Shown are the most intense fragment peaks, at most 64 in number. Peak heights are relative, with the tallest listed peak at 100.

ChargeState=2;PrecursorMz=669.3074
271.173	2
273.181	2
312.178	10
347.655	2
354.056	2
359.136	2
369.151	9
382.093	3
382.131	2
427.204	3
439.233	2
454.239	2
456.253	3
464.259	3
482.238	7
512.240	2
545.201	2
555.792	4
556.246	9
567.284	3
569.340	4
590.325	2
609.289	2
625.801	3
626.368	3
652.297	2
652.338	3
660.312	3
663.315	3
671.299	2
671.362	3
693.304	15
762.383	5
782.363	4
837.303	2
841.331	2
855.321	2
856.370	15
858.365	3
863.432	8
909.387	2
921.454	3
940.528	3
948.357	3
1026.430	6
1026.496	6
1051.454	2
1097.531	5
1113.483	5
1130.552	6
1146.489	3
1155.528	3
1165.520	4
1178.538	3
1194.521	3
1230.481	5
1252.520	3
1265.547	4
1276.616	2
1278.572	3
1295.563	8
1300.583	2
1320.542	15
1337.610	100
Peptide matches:
* (-17.03)-QAWLYHEDHR	0.99
Modified residues: cyclisation to pyroglutamate on the N-terminus
Cleavages seen: 7 of 9
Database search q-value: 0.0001
Source protein: Stabilin-1 (STAB1, Q9NY15)
Location: 1779-1788
Matched peaks: 312.178 -> y2 | 369.151 -> b3 | 427.204 -> y3 | 482.238 -> b4 | 545.201 -> int. YHED | 556.246 -> y4 | 693.304 -> y5 | 782.363 -> b6 | 856.370 -> y6 | 1026.430 -> b8 | 1155.528 -> y8

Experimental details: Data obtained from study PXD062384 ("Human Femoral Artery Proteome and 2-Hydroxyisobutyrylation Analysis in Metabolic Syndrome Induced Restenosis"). The sample was obtained from Homo sapiens. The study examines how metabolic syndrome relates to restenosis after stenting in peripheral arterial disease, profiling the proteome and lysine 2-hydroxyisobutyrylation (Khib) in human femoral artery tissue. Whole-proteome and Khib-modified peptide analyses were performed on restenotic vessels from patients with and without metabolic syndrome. enzyme=trypsin. Acquisition instrument: timsTOF Pro. The peak lists were processed by MaxQuant, which moves fragments of known charge to their 1+ m/z.